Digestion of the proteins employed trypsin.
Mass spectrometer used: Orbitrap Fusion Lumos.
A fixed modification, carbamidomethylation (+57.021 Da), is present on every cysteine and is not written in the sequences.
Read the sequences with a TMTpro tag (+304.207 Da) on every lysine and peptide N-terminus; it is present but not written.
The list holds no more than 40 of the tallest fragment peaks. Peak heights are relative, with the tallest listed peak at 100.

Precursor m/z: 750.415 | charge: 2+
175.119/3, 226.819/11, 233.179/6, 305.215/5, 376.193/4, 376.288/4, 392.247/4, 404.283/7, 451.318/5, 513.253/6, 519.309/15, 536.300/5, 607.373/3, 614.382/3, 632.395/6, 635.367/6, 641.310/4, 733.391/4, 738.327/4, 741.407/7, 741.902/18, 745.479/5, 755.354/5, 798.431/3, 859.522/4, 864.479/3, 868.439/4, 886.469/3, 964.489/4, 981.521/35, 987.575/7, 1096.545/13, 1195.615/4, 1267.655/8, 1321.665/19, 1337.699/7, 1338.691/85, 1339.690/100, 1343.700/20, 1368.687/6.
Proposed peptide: VDLLNQHSNR, confident
Chemical formula: C57[13C]7H107N19[15N]2O20
Theoretical neutral mass: 1498.8177 Da
Share of listed intensity explained: 35%
Bonds covered: 8 of 9
Measured neutral mass: 1498.815 Da
Residues whose order the peaks leave open: S8-N9
Ions assigned:
175.119/3 = y1+, 226.819/11 = unknown, 233.179/6 = unknown, 305.215/5 = tag ion, 376.193/4 = y3+, 376.288/4 = a1+, 392.247/4 = unknown, 404.283/7 = b1+, 451.318/5 = unknown, 513.253/6 = y4+, 519.309/15 = b2+, 536.300/5 = unknown, 607.373/3 = unknown, 614.382/3 = b3-H2O+, 632.395/6 = b3+, 635.367/6 = unknown, 641.310/4 = y5+, 733.391/4 = unknown, 738.327/4 = y6-NH3+, 741.407/7 = prec-H2O++, 741.902/18 = prec-NH3++, 745.479/5 = b4+, 755.354/5 = y6+, 798.431/3 = unknown, 859.522/4 = b5+, 864.479/3 = unknown, 868.439/4 = y7+, 886.469/3 = unknown, 964.489/4 = y8-NH3+, 981.521/35 = y8+, 987.575/7 = b6+, 1096.545/13 = y9+, 1195.615/4 = unknown, 1267.655/8 = unknown, 1321.665/19 = unknown, 1337.699/7 = unknown, 1338.691/85 = unknown, 1339.690/100 = unknown, 1343.700/20 = unknown, 1368.687/6 = unknown.
Likely interfering peptide: SSGVYSYK (2+, m/z 749.92): 451.318 -> y1+ | 536.300 -> b3+ | 635.367 -> b4+ | 798.431 -> b5+ | 864.479 -> y4+